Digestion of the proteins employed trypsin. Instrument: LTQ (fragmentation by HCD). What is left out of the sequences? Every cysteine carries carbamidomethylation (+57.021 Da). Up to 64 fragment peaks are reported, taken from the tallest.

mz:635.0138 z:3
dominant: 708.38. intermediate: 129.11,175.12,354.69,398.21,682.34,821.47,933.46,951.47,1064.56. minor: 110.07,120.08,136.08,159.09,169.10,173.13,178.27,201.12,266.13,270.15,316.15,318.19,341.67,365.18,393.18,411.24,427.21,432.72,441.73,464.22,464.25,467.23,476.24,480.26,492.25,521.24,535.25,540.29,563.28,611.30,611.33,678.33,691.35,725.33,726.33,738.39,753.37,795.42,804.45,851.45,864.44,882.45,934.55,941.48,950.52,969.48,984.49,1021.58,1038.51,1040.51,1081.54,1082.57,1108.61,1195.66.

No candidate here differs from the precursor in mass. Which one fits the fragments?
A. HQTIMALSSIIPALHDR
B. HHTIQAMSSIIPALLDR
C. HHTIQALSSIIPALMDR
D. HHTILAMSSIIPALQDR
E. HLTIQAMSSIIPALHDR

Candidate A, HQTIMALSSIIPALHDR.

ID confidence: 99%
Identified fragments:
  110.07 imm H
  169.10 int. PA
  173.13 int. LS-CO
  175.12 y1
  201.12 int. LS
  266.13 b2
  341.67 b6²⁺
  354.69 y6²⁺
  398.21 b7²⁺
  411.24 y7²⁺
  427.21 y3
  432.72 b8-H2O²⁺
  441.73 b8²⁺
  476.24 b9-H2O²⁺
  480.26 b4
  540.29 y4
  611.30 b5
  611.33 y5
  682.34 b6
  691.35 y6-NH3
  708.38 y6
  795.42 b7
  821.47 y7
  864.44 b8-H2O
  882.45 b8
  934.55 y8
  941.48 a9
  951.47 b9-H2O
  969.48 b9
  1021.58 y9
  1064.56 b10-H2O
  1082.57 b10
  1108.61 y10
  1195.66 b11